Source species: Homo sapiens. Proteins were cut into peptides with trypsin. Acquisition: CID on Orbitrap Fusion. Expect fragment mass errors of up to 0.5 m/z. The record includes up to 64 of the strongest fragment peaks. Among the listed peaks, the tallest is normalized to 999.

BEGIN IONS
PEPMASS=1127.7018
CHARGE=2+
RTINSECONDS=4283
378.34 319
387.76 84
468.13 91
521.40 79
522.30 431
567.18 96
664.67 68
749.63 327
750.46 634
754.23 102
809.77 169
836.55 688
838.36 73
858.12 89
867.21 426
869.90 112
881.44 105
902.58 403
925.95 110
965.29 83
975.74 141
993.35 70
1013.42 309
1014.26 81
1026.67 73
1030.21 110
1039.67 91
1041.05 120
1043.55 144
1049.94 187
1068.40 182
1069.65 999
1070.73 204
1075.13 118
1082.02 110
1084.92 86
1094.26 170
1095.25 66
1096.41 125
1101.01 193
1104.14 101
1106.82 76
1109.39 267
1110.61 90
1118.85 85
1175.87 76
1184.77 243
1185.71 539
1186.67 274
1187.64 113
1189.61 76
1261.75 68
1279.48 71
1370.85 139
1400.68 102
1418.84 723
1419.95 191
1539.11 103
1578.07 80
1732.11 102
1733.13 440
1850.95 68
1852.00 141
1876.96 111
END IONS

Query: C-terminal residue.
Lysine, i.e. K.

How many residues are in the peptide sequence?
9 residues long.

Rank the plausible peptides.
[+304.2071]-VK[+304.2071]PHDK[+304.2071]DAK[+304.2071]
Probability: 99%

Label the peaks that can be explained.
522.30 y2, 809.77 b6(2+), 836.55 b2, 867.21 b7(2+), 902.58 b8(2+), 1069.65 y4, 1070.73 b4, 1118.85 prec-H2O(2+), 1184.77 y5, 1185.71 b5, 1186.67 b5+i, 1418.84 y7, 1419.95 y7+i, 1733.13 b7

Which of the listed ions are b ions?
b2, b4, b5, b6, b7 and b8.

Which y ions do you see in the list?
y2, y4, y5 and y7.

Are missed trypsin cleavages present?
1 altogether: after K6.

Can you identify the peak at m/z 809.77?
m/z 809.77 represents b6(2+), namely the first 6 residues (VKPHDK), charge 2+.